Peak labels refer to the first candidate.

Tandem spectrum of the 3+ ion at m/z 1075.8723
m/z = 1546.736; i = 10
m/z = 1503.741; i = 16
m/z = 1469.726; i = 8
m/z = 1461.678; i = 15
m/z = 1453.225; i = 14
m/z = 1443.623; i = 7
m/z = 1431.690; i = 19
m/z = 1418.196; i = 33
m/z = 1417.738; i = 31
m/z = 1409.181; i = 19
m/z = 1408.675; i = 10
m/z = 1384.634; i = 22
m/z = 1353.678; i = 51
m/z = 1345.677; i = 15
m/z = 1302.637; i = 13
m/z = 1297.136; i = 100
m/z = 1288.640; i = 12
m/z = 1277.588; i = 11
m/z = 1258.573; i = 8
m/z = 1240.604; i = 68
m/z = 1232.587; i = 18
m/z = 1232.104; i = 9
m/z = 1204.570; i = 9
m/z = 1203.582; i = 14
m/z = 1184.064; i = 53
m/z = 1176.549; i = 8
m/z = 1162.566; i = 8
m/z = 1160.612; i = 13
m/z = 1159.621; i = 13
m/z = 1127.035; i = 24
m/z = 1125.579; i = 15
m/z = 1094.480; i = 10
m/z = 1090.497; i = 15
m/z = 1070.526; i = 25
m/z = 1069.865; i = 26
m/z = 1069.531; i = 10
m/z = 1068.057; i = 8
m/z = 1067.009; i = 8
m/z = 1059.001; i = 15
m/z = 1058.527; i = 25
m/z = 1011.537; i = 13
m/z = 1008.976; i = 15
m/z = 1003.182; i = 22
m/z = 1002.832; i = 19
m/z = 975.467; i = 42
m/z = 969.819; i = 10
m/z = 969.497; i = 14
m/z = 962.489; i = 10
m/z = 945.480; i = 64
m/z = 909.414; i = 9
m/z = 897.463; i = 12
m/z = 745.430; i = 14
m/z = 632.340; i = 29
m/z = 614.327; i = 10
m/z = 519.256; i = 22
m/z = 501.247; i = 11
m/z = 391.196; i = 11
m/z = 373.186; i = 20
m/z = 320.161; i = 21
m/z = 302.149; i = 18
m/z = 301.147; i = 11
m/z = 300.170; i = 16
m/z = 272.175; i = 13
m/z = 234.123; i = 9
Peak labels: 975.467 -> y8, 1090.497 -> y9 +D, 1203.582 -> y10 +I, 1302.637 -> y11 +V, 1431.690 -> y12 +E, 1546.736 -> y13 +D, 909.414 -> y15²⁺ +RD, 1008.976 -> y17²⁺ +QA, 1058.527 -> y18²⁺ +V, 1127.035 -> y19²⁺ +H, 1184.064 -> y20²⁺ +N, 1240.604 -> y21²⁺ +I, 1297.136 -> y22²⁺ +I, 1353.678 -> y23²⁺ +I, 1417.738 -> y24²⁺ +Q, 1453.225 -> y25²⁺ +A, 1503.741 -> y26²⁺ +T, 320.161 -> b3 +AFT, 391.196 -> b4 +A, 519.256 -> b5 +Q, 632.340 -> b6 +I, 745.430 -> b7 +I, 897.463 -> b16²⁺, 1011.537 -> b18²⁺ +EV, 1068.057 -> b19²⁺ +I, 1125.579 -> b20²⁺ +D, 1232.104 -> y21-NH3²⁺, 1288.640 -> y22-NH3²⁺, 1409.181 -> y24-NH3²⁺, 302.149 -> b3-H2O, 373.186 -> b4-H2O, 501.247 -> b5-H2O, 614.327 -> b6-H2O, 1069.531 -> p-H2O³⁺, 1069.865 -> p-NH3³⁺
First choice: AFTAQIIINHVQARDDEVIDNMQQALDR as its M+1 isotope (moderate, 80%); else AFTAQIIINHVEARDNEVIDNMQQALDR as its M+1 isotope (very low, 10%)
Measured neutral mass: 3224.595 Da (M+1 peak)

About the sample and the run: enzyme=trypsin.